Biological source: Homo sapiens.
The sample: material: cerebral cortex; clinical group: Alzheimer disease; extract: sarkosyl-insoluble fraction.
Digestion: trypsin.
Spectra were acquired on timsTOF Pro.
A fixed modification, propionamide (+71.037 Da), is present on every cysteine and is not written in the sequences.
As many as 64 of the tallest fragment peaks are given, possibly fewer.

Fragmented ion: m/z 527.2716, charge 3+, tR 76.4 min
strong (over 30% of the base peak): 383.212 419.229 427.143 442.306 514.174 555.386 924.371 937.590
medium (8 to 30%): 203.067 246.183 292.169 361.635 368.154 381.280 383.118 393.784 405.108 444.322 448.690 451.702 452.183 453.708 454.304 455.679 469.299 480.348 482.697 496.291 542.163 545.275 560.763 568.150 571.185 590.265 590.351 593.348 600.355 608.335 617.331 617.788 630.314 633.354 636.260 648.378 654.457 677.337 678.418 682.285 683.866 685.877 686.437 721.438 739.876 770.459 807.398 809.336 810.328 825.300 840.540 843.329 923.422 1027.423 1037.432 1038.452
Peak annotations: {"246.183": "y2 +VK", "442.306": "y4 +PV", "555.386": "y5 +L", "654.457": "y6 +V", "840.540": "y7 +W", "937.590": "y8 +P", "469.299": "y8^2+", "739.876": "y12^2+", "361.635": "b6-H2O^2+", "383.212": "internal-PWV", "405.108": "internal-DDC", "427.143": "internal-DCH", "496.291": "internal-PWVL", "593.348": "internal-PWVLP"}
Candidates, best first:
#1 TDDCHPWVLPVVK, probability 99%
PTMs: only the fixed ones | Elemental formula: C72H110N18O20S | Monoisotopic mass: 1578.7864 Da | Error: +4.1 ppm | Explained intensity: 37% | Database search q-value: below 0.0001 | Protein match: Aspartate aminotransferase, cytoplasmic (GOT1, P17174) | Taxon: Homo sapiens | Neutral mass: 1578.793 Da